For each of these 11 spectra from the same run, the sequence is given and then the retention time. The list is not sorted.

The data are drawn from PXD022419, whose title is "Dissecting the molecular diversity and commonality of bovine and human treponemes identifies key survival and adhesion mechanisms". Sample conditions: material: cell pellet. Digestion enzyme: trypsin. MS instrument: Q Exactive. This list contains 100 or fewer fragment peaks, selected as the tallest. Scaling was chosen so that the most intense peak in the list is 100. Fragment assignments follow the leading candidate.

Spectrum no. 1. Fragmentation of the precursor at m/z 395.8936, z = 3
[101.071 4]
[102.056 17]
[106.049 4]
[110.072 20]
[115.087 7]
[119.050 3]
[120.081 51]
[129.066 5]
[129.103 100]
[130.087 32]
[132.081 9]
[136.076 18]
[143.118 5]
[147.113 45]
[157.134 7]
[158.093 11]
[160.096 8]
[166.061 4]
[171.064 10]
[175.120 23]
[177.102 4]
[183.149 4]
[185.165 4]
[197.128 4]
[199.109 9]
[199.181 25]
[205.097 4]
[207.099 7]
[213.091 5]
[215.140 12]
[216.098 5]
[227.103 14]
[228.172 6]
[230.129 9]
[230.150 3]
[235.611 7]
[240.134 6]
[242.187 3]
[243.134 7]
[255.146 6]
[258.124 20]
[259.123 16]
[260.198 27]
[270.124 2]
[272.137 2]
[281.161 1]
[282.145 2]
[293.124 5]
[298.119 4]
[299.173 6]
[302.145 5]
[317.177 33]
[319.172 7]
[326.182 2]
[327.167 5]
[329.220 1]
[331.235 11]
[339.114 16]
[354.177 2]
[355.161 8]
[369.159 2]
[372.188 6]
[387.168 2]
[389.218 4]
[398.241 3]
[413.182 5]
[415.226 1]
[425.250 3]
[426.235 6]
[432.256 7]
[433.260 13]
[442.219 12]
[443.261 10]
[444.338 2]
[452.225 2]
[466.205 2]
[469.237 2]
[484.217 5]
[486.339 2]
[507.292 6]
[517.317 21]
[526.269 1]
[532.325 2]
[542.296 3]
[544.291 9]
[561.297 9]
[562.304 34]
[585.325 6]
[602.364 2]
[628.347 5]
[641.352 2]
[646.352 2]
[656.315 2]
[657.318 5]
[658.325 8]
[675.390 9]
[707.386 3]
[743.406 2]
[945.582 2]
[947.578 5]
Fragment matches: [(129.103, "y1-H2O"), (147.113, "y1"), (130.087, "y1-NH3"), (260.198, "y2"), (517.317, "y4"), (102.056, "E immonium"), (331.235, "y3"), (443.261, "b4"), (228.172, "b2"), (426.235, "b4-NH3"), (628.347, "y5-H2O"), (242.187, "y2-H2O"), (425.250, "b4-H2O"), (646.352, "y5"), (743.406, "y6"), (326.182, "b6-H2O 2+"), (329.220, "b3")]
Putative peptide: VKTNPEWALK, near certain, 99%
Elution time: 30.8 minutes

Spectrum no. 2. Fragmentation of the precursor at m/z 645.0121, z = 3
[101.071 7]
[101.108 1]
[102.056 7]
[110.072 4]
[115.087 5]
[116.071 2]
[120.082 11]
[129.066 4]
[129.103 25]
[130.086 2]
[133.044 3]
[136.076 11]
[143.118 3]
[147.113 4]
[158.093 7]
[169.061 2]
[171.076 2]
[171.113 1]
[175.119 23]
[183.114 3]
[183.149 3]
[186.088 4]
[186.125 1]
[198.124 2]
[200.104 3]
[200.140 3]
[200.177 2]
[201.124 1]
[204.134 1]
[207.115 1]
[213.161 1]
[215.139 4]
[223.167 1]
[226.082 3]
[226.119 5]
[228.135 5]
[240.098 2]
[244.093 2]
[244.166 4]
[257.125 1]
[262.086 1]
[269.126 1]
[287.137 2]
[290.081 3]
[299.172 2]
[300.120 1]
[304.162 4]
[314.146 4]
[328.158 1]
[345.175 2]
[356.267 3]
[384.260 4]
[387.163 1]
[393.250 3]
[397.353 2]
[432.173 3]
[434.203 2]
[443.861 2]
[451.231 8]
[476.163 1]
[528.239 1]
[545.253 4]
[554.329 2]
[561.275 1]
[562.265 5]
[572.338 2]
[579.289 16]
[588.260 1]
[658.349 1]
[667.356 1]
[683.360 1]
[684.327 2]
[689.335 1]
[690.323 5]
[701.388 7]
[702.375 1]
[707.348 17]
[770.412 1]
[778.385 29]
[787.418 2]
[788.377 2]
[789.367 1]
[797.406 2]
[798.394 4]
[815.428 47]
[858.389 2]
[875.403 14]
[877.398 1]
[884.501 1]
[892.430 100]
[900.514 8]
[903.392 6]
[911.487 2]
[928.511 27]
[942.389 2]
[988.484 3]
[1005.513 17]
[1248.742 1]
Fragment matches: [(892.430, "y7"), (815.428, "b8"), (778.385, "y6"), (928.511, "b9"), (175.119, "y1"), (707.348, "y5"), (1005.513, "y8"), (579.289, "y4"), (875.403, "y7-NH3"), (120.082, "F immonium"), (900.514, "a9"), (451.231, "y3"), (102.056, "E immonium"), (158.093, "y1-NH3"), (701.388, "b7"), (101.071, "Q immonium"), (562.265, "y4-NH3"), (690.323, "y5-NH3"), (226.119, "y3 2+"), (228.135, "int NL"), (798.394, "b8-NH3"), (384.260, "b4"), (314.146, "int NAQ"), (304.162, "y2"), (186.088, "int NA"), (988.484, "y8-NH3"), (200.140, "int NL-CO"), (432.173, "int STEN"), (226.082, "int EN-H2O"), (200.104, "int AQ"), (356.267, "a4"), (287.137, "y2-NH3"), (554.329, "b6-H2O"), (299.172, "int INA"), (572.338, "b6"), (244.093, "int EN"), (434.203, "y3-NH3"), (911.487, "b9-NH3"), (200.177, "a2"), (345.175, "y5-H2O 2+"), (689.335, "y5-H2O"), (257.125, "int QQ"), (561.275, "y4-H2O"), (101.108, "a1")]
Putative peptide: KVGVSTENLINAQQFER, near certain, 99%
Elution time: 45.0 minutes

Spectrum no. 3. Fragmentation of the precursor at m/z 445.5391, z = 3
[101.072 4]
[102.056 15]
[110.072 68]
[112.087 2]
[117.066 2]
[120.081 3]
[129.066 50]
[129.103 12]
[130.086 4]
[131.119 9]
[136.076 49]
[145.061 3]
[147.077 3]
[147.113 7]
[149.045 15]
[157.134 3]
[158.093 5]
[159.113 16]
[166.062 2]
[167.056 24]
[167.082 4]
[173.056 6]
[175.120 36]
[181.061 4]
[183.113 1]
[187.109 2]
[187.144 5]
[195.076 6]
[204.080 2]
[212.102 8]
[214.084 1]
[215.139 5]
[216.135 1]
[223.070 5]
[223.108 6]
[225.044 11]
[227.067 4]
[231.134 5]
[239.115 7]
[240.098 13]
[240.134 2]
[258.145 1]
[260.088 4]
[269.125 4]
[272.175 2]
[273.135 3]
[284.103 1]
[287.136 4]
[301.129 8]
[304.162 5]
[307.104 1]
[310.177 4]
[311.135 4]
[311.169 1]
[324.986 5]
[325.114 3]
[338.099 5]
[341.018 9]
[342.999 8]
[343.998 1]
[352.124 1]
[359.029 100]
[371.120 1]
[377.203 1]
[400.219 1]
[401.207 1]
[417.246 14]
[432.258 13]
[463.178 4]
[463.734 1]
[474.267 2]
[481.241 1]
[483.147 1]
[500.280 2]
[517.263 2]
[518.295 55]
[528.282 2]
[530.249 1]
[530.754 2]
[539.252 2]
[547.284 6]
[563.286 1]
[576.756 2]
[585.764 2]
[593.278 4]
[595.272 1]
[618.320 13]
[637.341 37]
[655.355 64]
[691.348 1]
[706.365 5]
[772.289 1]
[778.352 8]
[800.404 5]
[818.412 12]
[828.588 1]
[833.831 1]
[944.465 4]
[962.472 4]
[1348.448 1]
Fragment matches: [(110.072, "H immonium"), (655.355, "y5"), (518.295, "y4"), (136.076, "Y immonium"), (637.341, "y5-H2O"), (175.120, "y1"), (102.056, "a1"), (417.246, "y3"), (240.098, "b2-H2O"), (818.412, "y6"), (301.129, "int YH"), (239.115, "int HT"), (173.056, "int DG"), (215.139, "int TL"), (158.093, "y1-NH3"), (187.144, "int TL-CO"), (800.404, "y6-H2O"), (304.162, "y2"), (287.136, "y2-NH3"), (962.472, "y8"), (101.072, "Q immonium"), (944.465, "y8-H2O"), (260.088, "int DGS"), (145.061, "int GS"), (273.135, "int YH-CO"), (117.066, "int GS-CO"), (500.280, "y4-H2O"), (112.087, "R-NH3 immonium"), (539.252, "y9 2+"), (530.249, "y9-H2O 2+"), (400.219, "y3-NH3"), (481.241, "int HTLE")]
Putative peptide: EQDGSYHTLER, near certain, 99%
Elution time: 22.0 minutes

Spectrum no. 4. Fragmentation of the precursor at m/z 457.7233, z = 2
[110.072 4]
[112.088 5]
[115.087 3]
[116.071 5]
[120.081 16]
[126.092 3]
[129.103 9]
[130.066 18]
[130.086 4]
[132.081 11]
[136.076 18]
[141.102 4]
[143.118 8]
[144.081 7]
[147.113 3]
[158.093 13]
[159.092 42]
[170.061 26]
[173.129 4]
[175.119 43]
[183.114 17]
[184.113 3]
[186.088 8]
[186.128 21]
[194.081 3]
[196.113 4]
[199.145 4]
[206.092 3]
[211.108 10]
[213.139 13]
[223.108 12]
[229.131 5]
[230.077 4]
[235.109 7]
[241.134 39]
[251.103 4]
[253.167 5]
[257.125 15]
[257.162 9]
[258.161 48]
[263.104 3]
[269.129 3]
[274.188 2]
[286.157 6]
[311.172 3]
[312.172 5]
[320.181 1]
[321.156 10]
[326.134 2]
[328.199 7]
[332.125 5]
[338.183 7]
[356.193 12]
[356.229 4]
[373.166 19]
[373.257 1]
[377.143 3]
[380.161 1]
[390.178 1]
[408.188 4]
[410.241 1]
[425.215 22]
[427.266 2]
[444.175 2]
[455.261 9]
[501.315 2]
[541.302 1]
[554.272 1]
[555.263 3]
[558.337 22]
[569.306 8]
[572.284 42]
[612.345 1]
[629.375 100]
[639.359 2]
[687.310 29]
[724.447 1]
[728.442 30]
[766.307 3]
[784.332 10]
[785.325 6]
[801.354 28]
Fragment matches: [(175.119, "y1"), (572.284, "y4"), (687.310, "y5"), (801.354, "y6"), (425.215, "y3"), (136.076, "Y immonium"), (120.081, "F immonium"), (158.093, "y1-NH3"), (784.332, "y6-NH3"), (321.156, "y2-NH3"), (211.108, "b2-NH3"), (338.183, "y2"), (112.088, "R-NH3 immonium"), (408.188, "y3-NH3"), (377.143, "int NDF"), (326.134, "b3-NH3"), (554.272, "y4-H2O")]
Putative peptide: LNDFSYR, near certain, 99%
Elution time: 33.4 minutes

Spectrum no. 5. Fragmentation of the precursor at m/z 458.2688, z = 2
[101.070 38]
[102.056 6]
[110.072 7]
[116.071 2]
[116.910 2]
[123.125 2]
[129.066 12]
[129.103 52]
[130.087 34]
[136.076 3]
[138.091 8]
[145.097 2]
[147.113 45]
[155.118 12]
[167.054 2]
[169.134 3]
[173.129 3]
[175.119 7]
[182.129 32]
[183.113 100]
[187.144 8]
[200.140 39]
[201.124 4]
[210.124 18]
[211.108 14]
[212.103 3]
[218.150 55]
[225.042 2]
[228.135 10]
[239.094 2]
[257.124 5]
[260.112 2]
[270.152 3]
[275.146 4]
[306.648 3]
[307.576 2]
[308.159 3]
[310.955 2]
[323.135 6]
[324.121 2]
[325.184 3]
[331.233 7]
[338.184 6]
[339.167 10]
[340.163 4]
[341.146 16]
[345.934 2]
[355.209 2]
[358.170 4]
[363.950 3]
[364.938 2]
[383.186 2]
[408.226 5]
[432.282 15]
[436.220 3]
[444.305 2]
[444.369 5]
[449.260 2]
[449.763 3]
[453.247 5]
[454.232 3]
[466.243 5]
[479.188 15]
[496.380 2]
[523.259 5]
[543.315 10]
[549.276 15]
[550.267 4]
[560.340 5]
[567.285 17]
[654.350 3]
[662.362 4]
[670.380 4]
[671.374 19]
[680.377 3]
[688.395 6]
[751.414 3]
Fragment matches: [(218.150, "y2"), (129.103, "y1-H2O"), (147.113, "y1"), (200.140, "a2"), (101.070, "a1"), (130.087, "y1-NH3"), (671.374, "y6-NH3"), (210.124, "b2-H2O"), (567.285, "b5-H2O"), (432.282, "y4"), (211.108, "b2-NH3"), (543.315, "y5-NH3"), (228.135, "b2"), (339.167, "b3-NH3"), (331.233, "y3"), (688.395, "y6"), (338.184, "b3-H2O"), (560.340, "y5"), (466.243, "b4-H2O"), (257.124, "int QQ"), (340.163, "int QQT-H2O"), (358.170, "int QQT"), (201.124, "y2-NH3"), (680.377, "b6-H2O"), (751.414, "b7-H2O"), (449.260, "p-H2O 2+")]
Putative peptide: QVQQTIAK, near certain, 99%
Elution time: 17.3 minutes

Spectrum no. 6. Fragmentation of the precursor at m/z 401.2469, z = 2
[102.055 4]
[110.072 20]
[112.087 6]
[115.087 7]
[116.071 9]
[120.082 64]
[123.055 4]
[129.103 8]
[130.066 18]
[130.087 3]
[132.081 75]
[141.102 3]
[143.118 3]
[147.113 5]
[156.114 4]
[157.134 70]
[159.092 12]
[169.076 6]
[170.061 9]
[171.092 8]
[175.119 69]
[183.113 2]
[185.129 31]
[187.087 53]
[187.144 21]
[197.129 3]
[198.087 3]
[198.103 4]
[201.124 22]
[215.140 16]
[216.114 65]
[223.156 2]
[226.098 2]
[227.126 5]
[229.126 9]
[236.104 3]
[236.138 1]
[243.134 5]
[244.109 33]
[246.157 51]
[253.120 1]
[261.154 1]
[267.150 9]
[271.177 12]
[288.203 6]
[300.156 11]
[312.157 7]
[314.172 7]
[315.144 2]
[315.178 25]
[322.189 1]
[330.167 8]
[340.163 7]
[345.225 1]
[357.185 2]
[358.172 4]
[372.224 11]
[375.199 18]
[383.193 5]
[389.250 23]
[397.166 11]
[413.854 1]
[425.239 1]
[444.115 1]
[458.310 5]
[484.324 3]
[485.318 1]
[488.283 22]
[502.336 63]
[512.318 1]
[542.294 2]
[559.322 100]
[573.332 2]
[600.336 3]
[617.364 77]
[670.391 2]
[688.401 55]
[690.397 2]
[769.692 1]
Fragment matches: [(617.364, "y5"), (157.134, "a2"), (175.119, "y1"), (502.336, "y4"), (688.401, "y6"), (185.129, "b2"), (389.250, "y3"), (271.177, "y2-NH3"), (300.156, "b3"), (372.224, "y3-NH3"), (330.167, "int DIT"), (312.157, "int DIT-H2O"), (288.203, "y2"), (112.087, "R-NH3 immonium"), (484.324, "y4-H2O"), (600.336, "y5-NH3"), (670.391, "y6-H2O")]
Putative peptide: LADITIR, near certain, 99%
Apparently also in the isolation window: GWAIEAR/2 at m/z 401.72, with b2 244.109, y2 246.157, b3 315.144, y3 375.199, y4 488.283, y5 559.322
Elution time: 36.6 minutes

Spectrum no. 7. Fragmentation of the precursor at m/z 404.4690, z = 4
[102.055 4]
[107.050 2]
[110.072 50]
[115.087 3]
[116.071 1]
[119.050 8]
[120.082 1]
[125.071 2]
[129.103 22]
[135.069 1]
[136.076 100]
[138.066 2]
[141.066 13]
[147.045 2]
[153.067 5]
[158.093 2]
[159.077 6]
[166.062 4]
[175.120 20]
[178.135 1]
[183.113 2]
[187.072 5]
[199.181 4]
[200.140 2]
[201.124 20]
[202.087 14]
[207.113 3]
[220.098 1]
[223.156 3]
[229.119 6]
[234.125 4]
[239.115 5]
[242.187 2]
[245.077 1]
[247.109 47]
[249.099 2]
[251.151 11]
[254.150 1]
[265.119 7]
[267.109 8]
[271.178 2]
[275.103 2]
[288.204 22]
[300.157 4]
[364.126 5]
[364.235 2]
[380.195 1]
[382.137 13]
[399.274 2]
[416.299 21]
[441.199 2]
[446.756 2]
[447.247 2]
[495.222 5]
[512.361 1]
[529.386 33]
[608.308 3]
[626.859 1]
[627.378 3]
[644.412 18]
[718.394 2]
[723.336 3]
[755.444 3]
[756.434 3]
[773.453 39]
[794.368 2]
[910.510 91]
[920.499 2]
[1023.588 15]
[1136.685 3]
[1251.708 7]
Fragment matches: [(136.076, "Y immonium"), (910.510, "y7"), (110.072, "H immonium"), (773.453, "y6"), (529.386, "y4"), (288.204, "y2"), (416.299, "y3"), (175.120, "y1"), (201.124, "int DL-CO"), (644.412, "y5"), (1023.588, "y8"), (382.137, "int HED"), (251.151, "int LH"), (267.109, "int HE"), (265.119, "a2"), (1251.708, "y10"), (159.077, "int AD-CO"), (229.119, "int DL"), (187.072, "int AD"), (495.222, "int LHED"), (364.126, "int HED-H2O"), (239.115, "int HE-CO"), (102.055, "a1"), (300.157, "int ADL"), (1136.685, "y9"), (223.156, "int LH-CO"), (755.444, "y6-H2O"), (756.434, "y6-NH3"), (200.140, "y3-NH3 2+"), (249.099, "int HE-H2O"), (447.247, "y7-NH3 2+"), (364.235, "int LLH"), (275.103, "b2-H2O"), (271.178, "y2-NH3"), (399.274, "y3-NH3"), (446.756, "y7-H2O 2+"), (242.187, "int LK"), (158.093, "y1-NH3"), (512.361, "y4-NH3"), (380.195, "int LHE"), (245.077, "int ED")]
Putative peptide: EYADLLHEDLKIR, near certain, 99%
Elution time: 48.6 minutes

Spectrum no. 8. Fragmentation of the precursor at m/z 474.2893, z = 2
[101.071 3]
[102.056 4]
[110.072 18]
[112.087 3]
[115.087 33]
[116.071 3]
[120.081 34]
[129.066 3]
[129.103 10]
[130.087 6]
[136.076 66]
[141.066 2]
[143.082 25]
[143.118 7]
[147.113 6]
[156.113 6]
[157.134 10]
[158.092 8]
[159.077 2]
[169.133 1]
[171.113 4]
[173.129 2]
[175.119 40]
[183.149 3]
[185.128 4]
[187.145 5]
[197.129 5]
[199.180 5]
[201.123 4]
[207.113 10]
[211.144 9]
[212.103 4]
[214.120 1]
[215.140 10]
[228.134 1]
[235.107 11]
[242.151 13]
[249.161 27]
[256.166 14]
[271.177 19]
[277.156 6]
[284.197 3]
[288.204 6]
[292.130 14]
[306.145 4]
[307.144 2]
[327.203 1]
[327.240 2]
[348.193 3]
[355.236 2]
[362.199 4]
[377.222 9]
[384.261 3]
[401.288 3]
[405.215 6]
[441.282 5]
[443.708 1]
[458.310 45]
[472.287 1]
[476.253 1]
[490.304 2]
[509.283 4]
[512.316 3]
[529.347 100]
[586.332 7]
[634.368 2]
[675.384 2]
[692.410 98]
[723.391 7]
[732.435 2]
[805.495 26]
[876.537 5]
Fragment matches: [(529.347, "y5"), (692.410, "y6"), (136.076, "Y immonium"), (458.310, "y4"), (175.119, "y1"), (115.087, "a2"), (249.161, "int LY-CO"), (805.495, "y7"), (143.082, "b2"), (271.177, "y2-NH3"), (292.130, "int YAG"), (256.166, "b3"), (242.151, "int AGL"), (235.107, "int YA"), (157.134, "int AL-CO"), (207.113, "int YA-CO"), (158.092, "y1-NH3"), (143.118, "int GL-CO"), (405.215, "int LYAG"), (277.156, "int LY"), (288.204, "y2"), (876.537, "y8"), (441.282, "y4-NH3"), (171.113, "int GL"), (185.128, "int AL"), (401.288, "y3"), (112.087, "R-NH3 immonium"), (512.316, "y5-NH3"), (348.193, "int ALY"), (384.261, "y3-NH3"), (101.071, "int AG-CO"), (284.197, "int GLI"), (129.066, "int AG"), (675.384, "y6-NH3"), (355.236, "int AGLI")]
Putative peptide: AALYAGLIR, near certain, 99%
Elution time: 48.0 minutes

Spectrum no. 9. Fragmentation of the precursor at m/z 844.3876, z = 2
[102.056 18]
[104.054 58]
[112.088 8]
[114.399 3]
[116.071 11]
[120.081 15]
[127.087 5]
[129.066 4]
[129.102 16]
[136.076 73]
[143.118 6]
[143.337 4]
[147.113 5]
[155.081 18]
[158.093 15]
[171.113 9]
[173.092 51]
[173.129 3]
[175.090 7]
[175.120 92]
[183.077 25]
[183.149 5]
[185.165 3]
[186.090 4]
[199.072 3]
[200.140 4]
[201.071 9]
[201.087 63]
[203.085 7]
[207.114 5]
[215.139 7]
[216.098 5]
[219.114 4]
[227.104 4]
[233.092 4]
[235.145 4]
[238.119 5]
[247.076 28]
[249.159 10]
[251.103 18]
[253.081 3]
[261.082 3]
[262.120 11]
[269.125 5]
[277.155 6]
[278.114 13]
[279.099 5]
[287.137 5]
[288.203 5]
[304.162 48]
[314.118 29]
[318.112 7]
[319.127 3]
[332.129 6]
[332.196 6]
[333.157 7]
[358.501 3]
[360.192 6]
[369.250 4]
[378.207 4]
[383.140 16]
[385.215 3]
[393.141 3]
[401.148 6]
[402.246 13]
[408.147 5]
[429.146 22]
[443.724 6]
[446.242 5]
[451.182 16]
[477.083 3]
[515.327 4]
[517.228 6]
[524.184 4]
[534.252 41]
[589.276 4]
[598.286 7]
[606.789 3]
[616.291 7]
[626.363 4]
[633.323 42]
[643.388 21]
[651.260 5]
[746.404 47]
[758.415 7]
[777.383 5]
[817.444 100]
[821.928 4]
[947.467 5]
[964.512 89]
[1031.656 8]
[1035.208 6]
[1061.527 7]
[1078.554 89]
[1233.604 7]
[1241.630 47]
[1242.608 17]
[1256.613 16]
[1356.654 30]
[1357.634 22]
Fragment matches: [(817.444, "y7"), (175.120, "y1"), (964.512, "y8"), (1078.554, "y9"), (136.076, "Y immonium"), (201.087, "b2"), (104.054, "M immonium"), (173.092, "a2"), (304.162, "y2"), (746.404, "y6"), (1241.630, "y10"), (633.323, "y5"), (534.252, "y4"), (1356.654, "y11"), (314.118, "b3-H2O"), (247.076, "int MD"), (183.077, "b2-H2O"), (429.146, "b4-H2O"), (102.056, "a1"), (251.103, "int DY-CO"), (120.081, "F immonium"), (158.093, "y1-NH3"), (278.114, "int YN"), (262.120, "int NF"), (112.088, "R-NH3 immonium"), (175.090, "int AM-CO"), (203.085, "int AM"), (1061.527, "y9-NH3"), (318.112, "int AMD"), (333.157, "int NFA"), (616.291, "y5-NH3"), (517.228, "y4-NH3"), (332.129, "b3"), (332.196, "int FAL"), (287.137, "y2-NH3"), (446.242, "int NFAL"), (279.099, "int DY"), (524.184, "int MDYN"), (219.114, "int FA"), (393.141, "int DYN")]
Putative peptide: EAMDYNFALVTEER, near certain, 99%
Elution time: 59.3 minutes

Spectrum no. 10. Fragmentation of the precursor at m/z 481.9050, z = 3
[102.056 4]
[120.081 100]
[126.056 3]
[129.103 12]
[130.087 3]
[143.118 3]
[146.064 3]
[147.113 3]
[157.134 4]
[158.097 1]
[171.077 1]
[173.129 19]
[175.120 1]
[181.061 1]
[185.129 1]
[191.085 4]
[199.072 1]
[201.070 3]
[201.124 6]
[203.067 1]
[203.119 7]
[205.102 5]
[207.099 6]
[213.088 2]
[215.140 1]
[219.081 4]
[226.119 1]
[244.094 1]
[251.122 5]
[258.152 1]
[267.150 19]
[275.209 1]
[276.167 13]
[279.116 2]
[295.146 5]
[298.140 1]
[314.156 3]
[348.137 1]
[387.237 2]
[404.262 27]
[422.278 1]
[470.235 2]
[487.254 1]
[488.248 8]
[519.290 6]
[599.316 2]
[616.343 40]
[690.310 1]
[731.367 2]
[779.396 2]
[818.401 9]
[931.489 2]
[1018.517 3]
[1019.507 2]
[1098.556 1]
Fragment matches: [(120.081, "F immonium"), (616.343, "y5"), (404.262, "y3"), (267.150, "a2"), (173.129, "int SL-CO"), (129.103, "y1-H2O"), (818.401, "y7"), (201.124, "int SL"), (519.290, "y4"), (251.122, "int FM-CO"), (295.146, "b2"), (219.081, "int MS"), (191.085, "int MS-CO"), (147.113, "y1"), (130.087, "y1-NH3"), (1018.517, "y9"), (201.070, "int MS-H2O"), (599.316, "y5-NH3"), (731.367, "y6"), (931.489, "y8"), (213.088, "int DP"), (470.235, "int PDTR"), (387.237, "y3-NH3"), (279.116, "int FM"), (203.067, "int SD")]
Putative peptide: FFMSLSDPDTRK, near certain, 99%
Elution time: 45.9 minutes

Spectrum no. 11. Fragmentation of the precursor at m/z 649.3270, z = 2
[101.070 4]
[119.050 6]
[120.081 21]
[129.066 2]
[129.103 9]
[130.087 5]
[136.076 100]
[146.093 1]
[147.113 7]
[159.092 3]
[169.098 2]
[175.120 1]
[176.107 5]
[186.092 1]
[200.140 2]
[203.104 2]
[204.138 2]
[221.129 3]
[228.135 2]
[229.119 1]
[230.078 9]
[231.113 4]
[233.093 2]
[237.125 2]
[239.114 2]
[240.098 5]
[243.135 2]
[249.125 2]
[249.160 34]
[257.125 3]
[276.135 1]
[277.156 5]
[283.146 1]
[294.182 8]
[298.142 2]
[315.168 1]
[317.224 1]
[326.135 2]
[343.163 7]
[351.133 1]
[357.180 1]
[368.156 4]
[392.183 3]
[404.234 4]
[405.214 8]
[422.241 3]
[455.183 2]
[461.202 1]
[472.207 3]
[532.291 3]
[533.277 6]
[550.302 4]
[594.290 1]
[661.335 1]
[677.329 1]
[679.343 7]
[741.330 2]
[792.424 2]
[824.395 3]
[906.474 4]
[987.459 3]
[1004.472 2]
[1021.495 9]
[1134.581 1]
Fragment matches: [(136.076, "Y immonium"), (249.160, "a2"), (120.081, "F immonium"), (1021.495, "y8"), (129.103, "y1-H2O"), (230.078, "int DN"), (294.182, "y2"), (405.214, "y3-NH3"), (679.343, "y5"), (147.113, "y1"), (343.163, "int LDN"), (533.277, "y4-NH3"), (130.087, "y1-NH3"), (277.156, "b2"), (101.070, "Q immonium"), (550.302, "y4"), (906.474, "y7"), (404.234, "y3-H2O"), (422.241, "y3"), (257.125, "int QQ"), (532.291, "y4-H2O"), (472.207, "int DNLE"), (392.183, "b3"), (1004.472, "b8"), (200.140, "int NL-CO"), (792.424, "y6"), (228.135, "int NL"), (243.135, "int LE"), (661.335, "y5-H2O"), (229.119, "int LD"), (276.135, "int QF"), (1134.581, "y9"), (357.180, "int NLE")]
Putative peptide: YLDNLEQQFK, near certain, 99%
Elution time: 49.3 minutes